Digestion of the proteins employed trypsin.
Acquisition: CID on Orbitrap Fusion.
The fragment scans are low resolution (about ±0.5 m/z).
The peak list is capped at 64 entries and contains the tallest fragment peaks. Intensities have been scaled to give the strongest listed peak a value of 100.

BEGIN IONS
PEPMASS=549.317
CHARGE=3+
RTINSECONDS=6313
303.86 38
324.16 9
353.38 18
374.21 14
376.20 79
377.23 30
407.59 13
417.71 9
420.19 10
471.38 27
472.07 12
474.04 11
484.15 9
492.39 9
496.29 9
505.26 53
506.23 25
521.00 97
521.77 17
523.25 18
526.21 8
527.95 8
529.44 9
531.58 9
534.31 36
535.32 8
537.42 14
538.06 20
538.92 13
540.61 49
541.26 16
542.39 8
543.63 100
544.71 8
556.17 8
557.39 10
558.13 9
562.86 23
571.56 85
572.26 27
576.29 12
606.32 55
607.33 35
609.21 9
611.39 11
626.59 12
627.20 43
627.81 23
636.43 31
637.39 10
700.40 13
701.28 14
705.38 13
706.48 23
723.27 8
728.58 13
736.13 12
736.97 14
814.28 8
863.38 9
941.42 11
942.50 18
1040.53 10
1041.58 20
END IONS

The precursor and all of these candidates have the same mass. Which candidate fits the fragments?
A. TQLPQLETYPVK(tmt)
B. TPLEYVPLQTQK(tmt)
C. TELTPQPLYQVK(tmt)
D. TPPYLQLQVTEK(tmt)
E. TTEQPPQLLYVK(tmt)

D fits best.

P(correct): 0.99
Annotated peaks:
303.86 y3++
353.38 y4++
376.20 y1
471.38 b8++
474.04 y6++
505.26 y2
521.00 b9++
538.06 y7++
543.63 prec-H2O+++
571.56 b10++
572.26 b5
606.32 y3
700.40 b6
705.38 y4
941.42 b8
1040.53 b9